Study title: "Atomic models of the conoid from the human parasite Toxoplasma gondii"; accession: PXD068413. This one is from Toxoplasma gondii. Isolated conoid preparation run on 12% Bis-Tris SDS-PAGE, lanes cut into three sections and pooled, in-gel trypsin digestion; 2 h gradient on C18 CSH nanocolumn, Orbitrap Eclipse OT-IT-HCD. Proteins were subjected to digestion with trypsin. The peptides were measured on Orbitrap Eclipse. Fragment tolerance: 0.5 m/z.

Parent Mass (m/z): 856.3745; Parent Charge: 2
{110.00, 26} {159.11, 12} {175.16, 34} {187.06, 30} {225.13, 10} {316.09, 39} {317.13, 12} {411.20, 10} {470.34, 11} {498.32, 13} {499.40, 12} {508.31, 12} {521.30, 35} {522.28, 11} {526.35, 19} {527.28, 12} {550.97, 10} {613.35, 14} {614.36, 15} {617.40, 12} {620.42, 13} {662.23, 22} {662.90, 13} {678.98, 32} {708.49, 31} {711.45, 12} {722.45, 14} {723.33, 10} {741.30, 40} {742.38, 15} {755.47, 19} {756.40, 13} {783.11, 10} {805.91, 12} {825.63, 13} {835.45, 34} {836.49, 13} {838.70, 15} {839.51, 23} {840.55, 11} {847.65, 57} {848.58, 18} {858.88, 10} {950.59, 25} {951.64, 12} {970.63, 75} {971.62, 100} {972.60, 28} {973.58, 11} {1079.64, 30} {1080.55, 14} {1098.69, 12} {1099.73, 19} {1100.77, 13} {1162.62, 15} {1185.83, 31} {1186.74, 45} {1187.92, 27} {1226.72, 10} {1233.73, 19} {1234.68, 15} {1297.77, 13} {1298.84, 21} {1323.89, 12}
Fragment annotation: 175.16 (y1 +R), 521.30 (y5), 620.42 (y6 +V), 835.45 (y8 +SQ), 950.59 (y9 +D), 1079.64 (y10 +E), 187.06 (b2 +GE), 316.09 (b3 +E), 159.11 (a2), 847.65 (prec-H2O++), 522.28 (y5 13C), 836.49 (y8 13C), 951.64 (y9 13C), 1080.55 (y10 13C)
Top hit: GEEVAM(ox)EDSQVSTSAR, confident
Mods: oxidation on M6
Calculated monoisotopic mass: 1710.7367 Da
Precursor mass error: -1.3 ppm
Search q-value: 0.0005
Taxon: Toxoplasma gondii
Residues whose order the peaks leave open: G1-E2, V4-M6, S9-Q10, S12-A15